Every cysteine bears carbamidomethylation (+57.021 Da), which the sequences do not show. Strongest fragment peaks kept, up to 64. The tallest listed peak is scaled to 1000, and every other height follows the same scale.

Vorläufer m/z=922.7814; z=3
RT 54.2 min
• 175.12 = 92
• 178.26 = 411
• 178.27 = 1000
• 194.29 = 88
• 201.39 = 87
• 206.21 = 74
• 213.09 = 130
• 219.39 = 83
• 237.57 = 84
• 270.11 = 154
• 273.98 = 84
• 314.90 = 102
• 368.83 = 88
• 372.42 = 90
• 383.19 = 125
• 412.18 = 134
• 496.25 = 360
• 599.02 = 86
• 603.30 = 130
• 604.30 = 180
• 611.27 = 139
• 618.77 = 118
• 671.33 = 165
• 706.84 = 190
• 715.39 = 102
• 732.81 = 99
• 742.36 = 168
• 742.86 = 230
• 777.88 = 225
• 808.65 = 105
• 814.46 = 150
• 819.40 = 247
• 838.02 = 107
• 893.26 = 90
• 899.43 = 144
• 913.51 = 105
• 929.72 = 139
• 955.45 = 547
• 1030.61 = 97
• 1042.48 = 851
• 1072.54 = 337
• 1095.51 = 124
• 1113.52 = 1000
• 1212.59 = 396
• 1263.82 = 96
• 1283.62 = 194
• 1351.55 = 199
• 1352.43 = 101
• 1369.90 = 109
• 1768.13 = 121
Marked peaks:
ion	m/z
y1	175.12
y4	496.25
y5	611.27
y9	955.45
y10	1042.48
y11	1113.52
y12	1212.59
y13	1283.62
b7	715.39
b8	814.46
b10	1072.54
b13²⁺	671.33
b14²⁺	706.84
b15²⁺	742.36
b16²⁺	777.88
y11-H2O	1095.51
internal PD	213.09
internal PDG	270.11
internal PDGAA	412.18
b15²⁺ iso1	742.86
Best match: GPVPQHVVEEPDGAAAVASGSSLDSFSR
How sure: probable
Competing matches: nothing close
Mods: none | Theoretical neutral mass: 2765.3257 Da | Mass error: -1.2 ppm | Bonds covered: 13 of 27 | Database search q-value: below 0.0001 | Neutral mass: 2765.322 Da | Order not shown by the fragments: G1-V7, P11-G13, G20-L23, S25-S27

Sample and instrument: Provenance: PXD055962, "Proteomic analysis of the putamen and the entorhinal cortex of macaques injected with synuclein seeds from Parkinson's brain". Recorded for this sample: organism: Papio (baboon). Proteins were cut into peptides with trypsin. Acquisition details: instrument Orbitrap Fusion Lumos, fragmentation HCD.